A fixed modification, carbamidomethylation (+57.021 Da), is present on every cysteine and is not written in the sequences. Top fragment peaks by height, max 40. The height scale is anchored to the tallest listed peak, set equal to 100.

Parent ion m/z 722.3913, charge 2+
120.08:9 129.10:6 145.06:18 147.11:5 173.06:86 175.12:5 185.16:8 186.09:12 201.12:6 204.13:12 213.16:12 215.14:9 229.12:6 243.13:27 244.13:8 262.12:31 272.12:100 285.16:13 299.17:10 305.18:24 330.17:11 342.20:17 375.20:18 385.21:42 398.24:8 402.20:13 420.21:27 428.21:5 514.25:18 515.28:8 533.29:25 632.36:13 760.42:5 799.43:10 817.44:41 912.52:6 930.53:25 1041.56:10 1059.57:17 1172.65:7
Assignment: (+43.01)-EVLELGQVLDTGK
Probability: 99%
Modified residues: carbamylation on the N-terminus
Elemental formula: C62H106N16O23
Calculated mass: 1442.7617 Da
Precursor error: +4.4 ppm
Explained intensity: 91%
Observed mass: 1442.768 Da
Peaks accounted for:
129.10  y1-H2O
145.06  a1
147.11  y1
173.06  b1
185.16  int. VL-CO
186.09  int. GQ
201.12  int. LD-CO
204.13  y2
213.16  int. VL
215.14  int. LE-CO
229.12  int. LD
243.13  int. LE
244.13  a2
272.12  b2
285.16  int. GQV
299.17  int. LGQ
305.18  y3
330.17  int. LDT
342.20  int. VLE
385.21  b3
398.24  int. LGQV
402.20  y4-H2O
420.21  y4
428.21  int. ELGQ
514.25  b4
515.28  y5-H2O
533.29  y5
632.36  y6
760.42  y7
799.43  y8-H2O
817.44  y8
912.52  y9-H2O
930.53  y9
1041.56  y10-H2O
1059.57  y10
1172.65  y11

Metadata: Sample species: Homo sapiens. Digestion: trypsin. MS2 fragmentation method: HCD.